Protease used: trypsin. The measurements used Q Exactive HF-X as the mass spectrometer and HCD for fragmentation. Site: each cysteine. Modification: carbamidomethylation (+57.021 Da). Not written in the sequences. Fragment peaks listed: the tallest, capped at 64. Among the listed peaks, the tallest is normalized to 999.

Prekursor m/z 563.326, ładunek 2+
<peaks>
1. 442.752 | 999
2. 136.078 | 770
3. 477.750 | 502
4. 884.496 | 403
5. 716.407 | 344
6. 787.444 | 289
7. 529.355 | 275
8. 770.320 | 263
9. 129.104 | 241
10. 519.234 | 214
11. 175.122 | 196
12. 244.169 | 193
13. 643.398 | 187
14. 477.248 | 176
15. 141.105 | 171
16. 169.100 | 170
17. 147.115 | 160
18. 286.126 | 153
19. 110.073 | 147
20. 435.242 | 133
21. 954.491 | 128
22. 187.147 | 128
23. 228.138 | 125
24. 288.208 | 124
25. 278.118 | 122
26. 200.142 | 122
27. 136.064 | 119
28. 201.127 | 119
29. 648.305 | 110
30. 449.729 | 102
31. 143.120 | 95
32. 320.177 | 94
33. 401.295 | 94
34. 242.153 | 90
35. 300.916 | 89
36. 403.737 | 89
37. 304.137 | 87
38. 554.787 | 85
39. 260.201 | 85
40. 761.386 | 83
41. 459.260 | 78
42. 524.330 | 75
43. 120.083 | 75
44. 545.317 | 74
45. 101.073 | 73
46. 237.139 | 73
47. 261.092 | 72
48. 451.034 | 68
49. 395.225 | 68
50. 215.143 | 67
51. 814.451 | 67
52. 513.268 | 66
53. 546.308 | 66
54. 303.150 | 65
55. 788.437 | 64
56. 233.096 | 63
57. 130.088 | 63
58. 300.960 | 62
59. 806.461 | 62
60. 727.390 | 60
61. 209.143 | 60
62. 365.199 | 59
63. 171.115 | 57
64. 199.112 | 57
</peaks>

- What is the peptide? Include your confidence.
  AGLPAGTVSGAPK [secure]

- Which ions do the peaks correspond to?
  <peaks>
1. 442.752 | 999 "y10^2"
2. 136.078 | 770 "none"
3. 477.750 | 502 "none"
4. 884.496 | 403 "y10"
5. 716.407 | 344 "y8"
6. 787.444 | 289 "y9"
7. 529.355 | 275 "none"
8. 770.320 | 263 "none"
9. 129.104 | 241 "y1-H2O"
10. 519.234 | 214 "none"
11. 175.122 | 196 "none"
12. 244.169 | 193 "y2"
13. 643.398 | 187 "none"
14. 477.248 | 176 "none"
15. 141.105 | 171 "none"
16. 169.100 | 170 "none"
17. 147.115 | 160 "y1"
18. 286.126 | 153 "none"
19. 110.073 | 147 "none"
20. 435.242 | 133 "none"
21. 954.491 | 128 "none"
22. 187.147 | 128 "none"
23. 228.138 | 125 "none"
24. 288.208 | 124 "none"
25. 278.118 | 122 "none"
26. 200.142 | 122 "none"
27. 136.064 | 119 "none"
28. 201.127 | 119 "none"
29. 648.305 | 110 "none"
30. 449.729 | 102 "none"
31. 143.120 | 95 "none"
32. 320.177 | 94 "none"
33. 401.295 | 94 "none"
34. 242.153 | 90 "b3"
35. 300.916 | 89 "none"
36. 403.737 | 89 "none"
37. 304.137 | 87 "none"
38. 554.787 | 85 "none"
39. 260.201 | 85 "none"
40. 761.386 | 83 "none"
41. 459.260 | 78 "y5"
42. 524.330 | 75 "none"
43. 120.083 | 75 "none"
44. 545.317 | 74 "none"
45. 101.073 | 73 "a2"
46. 237.139 | 73 "none"
47. 261.092 | 72 "none"
48. 451.034 | 68 "none"
49. 395.225 | 68 "none"
50. 215.143 | 67 "none"
51. 814.451 | 67 "none"
52. 513.268 | 66 "none"
53. 546.308 | 66 "none"
54. 303.150 | 65 "none"
55. 788.437 | 64 "none"
56. 233.096 | 63 "none"
57. 130.088 | 63 "y1-NH3"
58. 300.960 | 62 "none"
59. 806.461 | 62 "none"
60. 727.390 | 60 "none"
61. 209.143 | 60 "none"
62. 365.199 | 59 "none"
63. 171.115 | 57 "none"
64. 199.112 | 57 "none"
</peaks>

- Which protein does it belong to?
  Anthranilate synthase component 1 (trpE, A0A1D2L6I9, Brochothrix thermosphacta), residues 351 to 363.

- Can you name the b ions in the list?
  b3.